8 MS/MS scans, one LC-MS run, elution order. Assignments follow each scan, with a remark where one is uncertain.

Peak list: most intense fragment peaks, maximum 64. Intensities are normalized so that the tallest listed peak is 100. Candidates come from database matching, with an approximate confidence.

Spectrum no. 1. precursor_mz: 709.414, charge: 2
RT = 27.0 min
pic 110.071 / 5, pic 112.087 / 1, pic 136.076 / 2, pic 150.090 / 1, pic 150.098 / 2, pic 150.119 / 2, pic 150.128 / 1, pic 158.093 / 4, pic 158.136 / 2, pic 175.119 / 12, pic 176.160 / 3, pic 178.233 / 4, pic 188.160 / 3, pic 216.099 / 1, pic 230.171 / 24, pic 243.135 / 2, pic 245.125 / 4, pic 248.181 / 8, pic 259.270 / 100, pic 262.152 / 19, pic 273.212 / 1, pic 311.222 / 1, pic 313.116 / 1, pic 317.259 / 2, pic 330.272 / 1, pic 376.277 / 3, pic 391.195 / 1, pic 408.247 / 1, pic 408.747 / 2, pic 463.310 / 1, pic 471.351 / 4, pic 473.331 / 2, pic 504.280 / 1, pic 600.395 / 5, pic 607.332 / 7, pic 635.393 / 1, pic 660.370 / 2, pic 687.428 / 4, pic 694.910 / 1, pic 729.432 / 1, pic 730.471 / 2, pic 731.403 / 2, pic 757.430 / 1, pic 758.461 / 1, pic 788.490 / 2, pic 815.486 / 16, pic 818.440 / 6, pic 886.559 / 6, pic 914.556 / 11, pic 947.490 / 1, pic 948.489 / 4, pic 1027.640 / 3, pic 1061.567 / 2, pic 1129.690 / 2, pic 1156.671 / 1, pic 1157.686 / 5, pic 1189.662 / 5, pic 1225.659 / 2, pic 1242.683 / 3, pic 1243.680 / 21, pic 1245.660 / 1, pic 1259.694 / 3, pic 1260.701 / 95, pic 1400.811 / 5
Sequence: K(tmt)LESAGVIESR - possible, 50%; alternatively (tmt)-KLESAGVIESR - possible, 50%
From protein: Global transcriptional regulator CodY (codY, P39779)
Protein's organism: Bacillus subtilis
Peak identities (best match):
112.087	imm R-NH3
158.093	y1-NH3
175.119	y1
216.099	int. SAG
230.171	whole tag
245.125	y2-NH3
262.152	y2
330.272	a1
391.195	y3
408.247	b6++
471.351	b2
504.280	y4
600.395	b3
660.370	y6
687.428	b4
730.471	a5
731.403	y7
758.461	b5
815.486	b6
818.440	y8
886.559	a7
914.556	b7
947.490	y9
1027.640	b8
1156.671	b9

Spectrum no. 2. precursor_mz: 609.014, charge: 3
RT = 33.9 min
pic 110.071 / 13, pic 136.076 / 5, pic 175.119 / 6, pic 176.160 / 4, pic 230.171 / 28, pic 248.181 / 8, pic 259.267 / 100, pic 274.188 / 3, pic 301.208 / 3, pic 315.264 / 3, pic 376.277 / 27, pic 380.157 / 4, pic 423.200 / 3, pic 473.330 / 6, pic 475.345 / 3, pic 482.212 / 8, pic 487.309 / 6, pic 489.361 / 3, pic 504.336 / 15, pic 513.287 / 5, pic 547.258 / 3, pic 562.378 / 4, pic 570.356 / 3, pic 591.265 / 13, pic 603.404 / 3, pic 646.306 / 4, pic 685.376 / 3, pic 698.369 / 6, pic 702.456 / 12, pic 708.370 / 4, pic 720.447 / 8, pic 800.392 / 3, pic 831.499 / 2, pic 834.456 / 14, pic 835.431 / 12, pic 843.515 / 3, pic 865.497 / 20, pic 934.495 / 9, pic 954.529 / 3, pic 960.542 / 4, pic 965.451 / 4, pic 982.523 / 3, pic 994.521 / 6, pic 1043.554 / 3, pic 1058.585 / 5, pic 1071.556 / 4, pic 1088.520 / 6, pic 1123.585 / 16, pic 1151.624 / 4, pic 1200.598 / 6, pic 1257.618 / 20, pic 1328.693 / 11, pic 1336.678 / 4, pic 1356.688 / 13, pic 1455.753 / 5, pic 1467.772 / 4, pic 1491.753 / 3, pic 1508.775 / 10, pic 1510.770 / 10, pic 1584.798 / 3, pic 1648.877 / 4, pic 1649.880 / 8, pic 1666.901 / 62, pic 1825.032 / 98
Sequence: (tmt)-K(tmt)DEEPEQIK(tmt) with a sodium ion in place of a proton (+21.982 Da) (unlocalised) - possible, 40%
Peak identities:
230.171	whole tag
376.277	y1
489.361	y2
702.456	b2
831.499	b3
865.497	y5
960.542	b4
1123.585	y7
1336.678	b7
1825.032	p

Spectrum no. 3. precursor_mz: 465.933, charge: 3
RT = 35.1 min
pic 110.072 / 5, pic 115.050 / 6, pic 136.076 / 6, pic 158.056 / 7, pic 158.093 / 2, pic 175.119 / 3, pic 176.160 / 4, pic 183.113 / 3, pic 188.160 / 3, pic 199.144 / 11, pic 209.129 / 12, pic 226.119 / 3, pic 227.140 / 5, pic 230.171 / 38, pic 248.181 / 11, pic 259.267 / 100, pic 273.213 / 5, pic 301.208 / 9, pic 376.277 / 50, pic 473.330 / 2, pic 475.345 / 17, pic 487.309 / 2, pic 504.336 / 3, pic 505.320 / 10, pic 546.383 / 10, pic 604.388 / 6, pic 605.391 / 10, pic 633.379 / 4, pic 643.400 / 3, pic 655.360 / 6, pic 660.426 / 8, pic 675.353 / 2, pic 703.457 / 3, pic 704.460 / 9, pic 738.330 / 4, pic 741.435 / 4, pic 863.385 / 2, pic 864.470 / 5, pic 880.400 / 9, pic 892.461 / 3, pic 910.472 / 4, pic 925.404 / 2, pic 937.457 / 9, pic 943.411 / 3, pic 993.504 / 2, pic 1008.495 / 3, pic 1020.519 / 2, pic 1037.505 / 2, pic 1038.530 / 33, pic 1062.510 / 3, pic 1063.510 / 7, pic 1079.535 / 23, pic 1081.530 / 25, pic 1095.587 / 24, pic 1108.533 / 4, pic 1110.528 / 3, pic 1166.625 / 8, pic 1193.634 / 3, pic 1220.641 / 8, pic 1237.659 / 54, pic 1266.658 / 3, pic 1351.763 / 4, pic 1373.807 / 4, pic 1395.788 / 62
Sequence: (tmt)-APLTEEQK(tmt) with a sodium ion in place of a proton (+21.982 Da) (unlocalised) - probable, 90%
From protein: Spore coat protein I (cotI, O34656)
Protein's organism: Bacillus subtilis
Peak identities:
230.171	whole tag
273.213	a1
301.208	b1
376.277	y1
487.309	y2-NH3
504.336	y2
655.360	y3
741.435	b5
864.470	a6
892.461	b6
1020.519	b7
1095.587	y7
1395.788	p

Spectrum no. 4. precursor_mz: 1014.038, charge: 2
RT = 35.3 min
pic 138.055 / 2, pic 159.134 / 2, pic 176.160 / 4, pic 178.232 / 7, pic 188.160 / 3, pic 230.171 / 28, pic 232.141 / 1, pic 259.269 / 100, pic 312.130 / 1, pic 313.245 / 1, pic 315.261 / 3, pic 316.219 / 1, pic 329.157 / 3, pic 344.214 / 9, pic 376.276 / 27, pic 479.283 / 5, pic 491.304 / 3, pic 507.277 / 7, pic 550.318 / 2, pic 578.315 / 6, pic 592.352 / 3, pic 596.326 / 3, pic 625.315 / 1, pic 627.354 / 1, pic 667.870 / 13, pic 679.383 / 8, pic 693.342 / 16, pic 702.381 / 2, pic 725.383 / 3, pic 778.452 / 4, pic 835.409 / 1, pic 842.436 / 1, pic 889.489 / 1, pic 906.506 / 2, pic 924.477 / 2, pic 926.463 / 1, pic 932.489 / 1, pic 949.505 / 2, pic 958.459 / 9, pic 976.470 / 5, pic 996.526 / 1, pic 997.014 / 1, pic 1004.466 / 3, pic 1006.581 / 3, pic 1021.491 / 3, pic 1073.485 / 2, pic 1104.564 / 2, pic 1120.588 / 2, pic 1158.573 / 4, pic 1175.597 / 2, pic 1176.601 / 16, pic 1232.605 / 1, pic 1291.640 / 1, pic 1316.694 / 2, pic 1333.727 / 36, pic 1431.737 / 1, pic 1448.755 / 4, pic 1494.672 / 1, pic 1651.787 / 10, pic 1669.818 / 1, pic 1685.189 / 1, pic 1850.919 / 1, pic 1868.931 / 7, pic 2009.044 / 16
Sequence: (tmt)-NYAN(deam)GRDVQVSTDK(tmt) isolated at M+1 - probable, 90%
Formula: C80[13C]8H142N22[15N]2O30
From protein: Sporulation cortex protein CoxA (coxA, P94446)
Protein's organism: Bacillus subtilis
Order not fixed by the main ion series: G5-D7
Peak identities:
230.171	whole tag
316.219	a1
329.157	int. N(deam)GR
344.214	b1
376.276	y1
479.283	a2
491.304	y2
507.277	b2
550.318	a3
578.315	b3
592.352	y3
679.383	y4
693.342	b4
778.452	y5
889.489	y6-NH3
906.506	y6
1004.466	b7-NH3
1021.491	b7
1316.694	y10-NH3
1333.727	y10
1431.737	y11-NH3
1448.755	y11

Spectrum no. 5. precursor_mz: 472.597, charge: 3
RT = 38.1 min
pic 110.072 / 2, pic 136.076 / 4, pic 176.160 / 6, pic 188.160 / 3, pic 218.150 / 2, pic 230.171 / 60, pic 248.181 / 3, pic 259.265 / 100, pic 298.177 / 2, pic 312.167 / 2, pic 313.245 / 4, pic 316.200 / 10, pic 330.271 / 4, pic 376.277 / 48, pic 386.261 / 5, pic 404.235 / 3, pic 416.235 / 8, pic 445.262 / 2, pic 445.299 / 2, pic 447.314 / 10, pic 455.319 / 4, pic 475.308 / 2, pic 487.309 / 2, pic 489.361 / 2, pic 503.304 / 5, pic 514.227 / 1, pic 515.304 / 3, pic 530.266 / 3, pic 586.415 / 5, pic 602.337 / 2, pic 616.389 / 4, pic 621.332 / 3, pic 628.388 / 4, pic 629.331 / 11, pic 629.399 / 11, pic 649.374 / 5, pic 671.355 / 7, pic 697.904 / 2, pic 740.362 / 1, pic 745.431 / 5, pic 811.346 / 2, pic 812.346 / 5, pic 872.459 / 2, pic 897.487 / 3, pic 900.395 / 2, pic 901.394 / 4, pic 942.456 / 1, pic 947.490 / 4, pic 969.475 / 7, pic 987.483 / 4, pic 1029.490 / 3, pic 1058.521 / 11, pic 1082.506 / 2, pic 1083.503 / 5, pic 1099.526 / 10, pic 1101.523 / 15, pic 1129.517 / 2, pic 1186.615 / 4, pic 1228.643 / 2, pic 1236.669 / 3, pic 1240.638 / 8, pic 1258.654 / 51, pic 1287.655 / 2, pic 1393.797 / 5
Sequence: (tmt)-SSVLESDAK(tmt), carrying a sodium ion in place of a proton (+21.982 Da) at an undetermined site - probable, 90%
From protein: Stage V sporulation protein T (spoVT, P37554)
Protein's organism: Bacillus subtilis
Peak identities:
230.171	whole tag
376.277	y1
404.235	b2
447.314	y2
475.308	a3
503.304	b3
616.389	b4
671.355	y4
745.431	b5
969.475	b7

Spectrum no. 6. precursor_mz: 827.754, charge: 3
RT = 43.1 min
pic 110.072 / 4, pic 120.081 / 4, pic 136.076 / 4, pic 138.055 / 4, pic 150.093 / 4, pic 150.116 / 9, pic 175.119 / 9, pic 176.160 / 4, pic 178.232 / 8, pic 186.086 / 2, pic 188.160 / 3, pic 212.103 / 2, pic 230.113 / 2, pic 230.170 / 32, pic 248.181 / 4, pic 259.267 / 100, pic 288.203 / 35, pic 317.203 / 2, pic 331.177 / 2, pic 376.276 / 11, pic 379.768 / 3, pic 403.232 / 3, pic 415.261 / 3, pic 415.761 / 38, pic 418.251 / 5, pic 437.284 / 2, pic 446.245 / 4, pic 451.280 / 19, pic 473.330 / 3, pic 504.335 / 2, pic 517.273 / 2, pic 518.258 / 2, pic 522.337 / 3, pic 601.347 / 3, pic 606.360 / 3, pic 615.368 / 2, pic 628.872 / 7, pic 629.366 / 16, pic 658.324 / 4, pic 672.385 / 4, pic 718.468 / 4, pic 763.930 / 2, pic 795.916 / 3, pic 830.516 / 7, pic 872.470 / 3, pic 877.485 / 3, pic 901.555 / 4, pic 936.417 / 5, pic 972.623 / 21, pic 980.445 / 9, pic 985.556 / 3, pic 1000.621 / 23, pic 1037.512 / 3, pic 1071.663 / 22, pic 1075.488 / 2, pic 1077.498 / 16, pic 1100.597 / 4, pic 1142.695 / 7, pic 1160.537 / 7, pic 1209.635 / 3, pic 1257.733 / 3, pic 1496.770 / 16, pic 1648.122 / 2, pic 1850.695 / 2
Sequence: (tmt)-K(tmt)QDAVAAN(deam)M(ox)PGGFSNN(deam)DIR - possible, 50%; alternatively (tmt)-K(tmt)QDAVAAN(deam)M(ox)PGGFSN(deam)NDIR - possible, 45%
From protein: Spore cortex-lytic enzyme (sleB, P50739)
Protein's organism: Bacillus subtilis
Peak identities (best match):
120.081	imm F
175.119	y1
212.103	int. PGG
230.170	whole tag
288.203	y2
403.232	y3
415.761	b3++
451.280	b4++
518.258	y4
629.366	b8++
830.516	b3
901.555	b4
972.623	a5
980.445	y9
1000.621	b5
1071.663	b6
1077.498	y10
1142.695	b7
1160.537	y11-CH4SO
1257.733	b8

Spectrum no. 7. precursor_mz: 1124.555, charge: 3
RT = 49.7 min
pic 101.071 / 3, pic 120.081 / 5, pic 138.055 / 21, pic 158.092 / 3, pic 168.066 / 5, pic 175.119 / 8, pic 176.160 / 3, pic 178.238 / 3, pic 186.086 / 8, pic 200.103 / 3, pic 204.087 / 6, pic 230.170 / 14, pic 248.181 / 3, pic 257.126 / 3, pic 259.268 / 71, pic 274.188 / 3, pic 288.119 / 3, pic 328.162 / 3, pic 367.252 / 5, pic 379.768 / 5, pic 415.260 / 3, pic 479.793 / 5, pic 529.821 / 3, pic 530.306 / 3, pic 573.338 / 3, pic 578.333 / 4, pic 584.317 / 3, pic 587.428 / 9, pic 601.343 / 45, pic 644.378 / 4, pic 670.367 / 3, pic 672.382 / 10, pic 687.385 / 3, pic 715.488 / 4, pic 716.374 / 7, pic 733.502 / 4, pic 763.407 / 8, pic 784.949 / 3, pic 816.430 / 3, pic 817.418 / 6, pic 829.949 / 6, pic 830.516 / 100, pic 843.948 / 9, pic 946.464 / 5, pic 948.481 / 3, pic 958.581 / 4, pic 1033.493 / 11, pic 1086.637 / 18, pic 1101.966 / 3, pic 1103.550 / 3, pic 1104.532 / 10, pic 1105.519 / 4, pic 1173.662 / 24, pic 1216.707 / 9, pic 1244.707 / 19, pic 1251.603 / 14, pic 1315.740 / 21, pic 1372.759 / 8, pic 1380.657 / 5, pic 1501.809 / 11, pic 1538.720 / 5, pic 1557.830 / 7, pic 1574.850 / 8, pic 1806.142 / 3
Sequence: (tmt)-K(tmt)QN(deam)QQSAAGQ(deam)GQFGTEFASETDAQQVR - likely, 75%; alternatively (tmt)-K(tmt)QN(deam)QQSAAGQGQ(deam)FGTEFASETDAQQVR - unlikely, 20%
From protein: Small, acid-soluble spore protein gamma-type (P84585)
Protein's organism: Bacillus subtilis
Peak identities (best match):
101.071	imm Q
120.081	imm F
158.092	y1-NH3
175.119	y1
186.086	int. GQ
200.103	int. AQ
230.170	whole tag
257.126	int. QQ
274.188	y2
288.119	int. GTE
328.162	int. AQQ
479.793	b4++
530.306	y4
578.333	b6-H2O++
584.317	y5-NH3
587.428	b1
601.343	y5
715.488	b2
716.374	y6
817.418	y7
830.516	b3
843.948	b12++
946.464	y8
958.581	b4
1033.493	y9
1086.637	b5
1104.532	y10
1173.662	b6
1216.707	a7
1244.707	b7
1251.603	y11
1315.740	b8
1372.759	b9
1380.657	y12
1501.809	b10
1538.720	y14

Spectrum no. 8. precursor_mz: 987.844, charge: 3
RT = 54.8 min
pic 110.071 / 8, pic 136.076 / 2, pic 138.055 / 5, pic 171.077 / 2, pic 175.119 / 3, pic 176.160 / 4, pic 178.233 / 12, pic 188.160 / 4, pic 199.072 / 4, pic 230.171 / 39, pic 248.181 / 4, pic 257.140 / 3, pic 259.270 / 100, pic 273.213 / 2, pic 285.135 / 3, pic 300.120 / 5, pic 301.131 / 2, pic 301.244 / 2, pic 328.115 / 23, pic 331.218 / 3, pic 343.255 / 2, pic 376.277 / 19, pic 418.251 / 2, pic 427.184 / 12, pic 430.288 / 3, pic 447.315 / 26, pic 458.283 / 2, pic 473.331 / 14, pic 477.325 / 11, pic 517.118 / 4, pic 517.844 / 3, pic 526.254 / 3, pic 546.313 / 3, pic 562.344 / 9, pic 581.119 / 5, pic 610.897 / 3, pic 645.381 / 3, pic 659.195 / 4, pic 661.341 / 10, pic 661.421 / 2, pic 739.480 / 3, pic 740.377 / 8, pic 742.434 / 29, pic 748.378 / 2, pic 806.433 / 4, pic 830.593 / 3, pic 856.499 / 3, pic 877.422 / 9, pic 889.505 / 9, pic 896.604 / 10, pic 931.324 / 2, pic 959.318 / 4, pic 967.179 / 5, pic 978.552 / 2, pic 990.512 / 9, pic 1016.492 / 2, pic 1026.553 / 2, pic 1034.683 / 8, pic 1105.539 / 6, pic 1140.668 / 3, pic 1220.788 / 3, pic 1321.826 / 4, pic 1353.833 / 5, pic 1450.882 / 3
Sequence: (tmt)-TSQN(deam)SELNNM(ox)QDLVEDYK(tmt)K(tmt) isolated at M+1 - likely, 75%; alternatively (tmt)-TSQN(deam)SELN(deam)NM(ox)QDLVEDYK(tmt)K(tmt) - unlikely, 15%
From protein: Keratin, type II cytoskeletal 2 epidermal (KRT2, P35908)
Protein's organism: Homo sapiens
Peak identities (best match):
136.076	imm Y
230.171	whole tag
331.218	b1
376.277	y1
418.251	b2
546.313	b3
661.341	b4
748.378	b5
877.422	b6
896.604	y3
990.512	b7
1140.668	y5

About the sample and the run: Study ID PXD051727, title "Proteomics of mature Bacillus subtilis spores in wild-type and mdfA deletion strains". The sample analysed here came from Bacillus subtilis PY79. Conditions of this sample: strain: PY79; material: mature spores; extract: high pH reversed-phase peptide fraction; fraction: 2. Digestion: trypsin. Recorded on Orbitrap Fusion.